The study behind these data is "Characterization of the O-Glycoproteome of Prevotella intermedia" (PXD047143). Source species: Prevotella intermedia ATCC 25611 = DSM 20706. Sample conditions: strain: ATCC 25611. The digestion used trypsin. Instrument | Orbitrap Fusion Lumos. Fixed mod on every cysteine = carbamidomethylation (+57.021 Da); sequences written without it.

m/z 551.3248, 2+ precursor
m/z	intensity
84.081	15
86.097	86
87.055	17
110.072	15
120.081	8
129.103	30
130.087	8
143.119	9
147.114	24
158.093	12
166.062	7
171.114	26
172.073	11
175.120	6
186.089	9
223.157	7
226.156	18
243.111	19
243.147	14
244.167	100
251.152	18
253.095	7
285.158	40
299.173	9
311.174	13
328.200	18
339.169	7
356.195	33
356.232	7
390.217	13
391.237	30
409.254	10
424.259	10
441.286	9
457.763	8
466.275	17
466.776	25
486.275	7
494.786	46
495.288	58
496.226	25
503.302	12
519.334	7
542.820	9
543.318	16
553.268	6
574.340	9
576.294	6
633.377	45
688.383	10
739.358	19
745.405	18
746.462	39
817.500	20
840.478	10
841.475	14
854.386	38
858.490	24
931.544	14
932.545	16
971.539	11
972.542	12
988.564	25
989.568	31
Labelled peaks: 147.11 (y1), 244.17 (y2), 391.24 (y3), 519.33 (y4), 633.38 (y5), 746.46 (y6), 817.50 (y7), 409.25 (y7^2), 931.54 (y8), 466.28 (y8^2), 988.56 (y9), 494.79 (y9^2), 171.11 (b2), 285.16 (b3), 356.20 (b4), 858.49 (b8), 129.10 (y1-H2O), 130.09 (y1-NH3), 226.16 (y2-H2O), 457.76 (y8-NH3^2), 971.54 (y9-NH3), 486.28 (y9-NH3^2), 339.17 (b4-NH3), 840.48 (b8-H2O), 143.12 (a2), 328.20 (a4), 542.82 (precursor-NH3^2), 158.09 (int(NA-CO)), 172.07 (int(GN)), 186.09 (int(NA)), 243.11 (int(GNA)), 243.15 (int(NK)), 299.17 (int(NAI)), 356.23 (int(INK)), 390.22 (int(NKF)), 503.30 (int(INKF)), 84.08 (Imm-K-NH3), 86.10 (Imm-L/I), 87.06 (Imm-N), 120.08 (Imm-F), 932.55 (y8+i), 972.54 (y9-NH3+i)
Best candidate: LGNAINKFPK
Certainty: confident, 99%
Modifications: none
Mass error: +0.7 ppm
Bonds covered: 9 of 9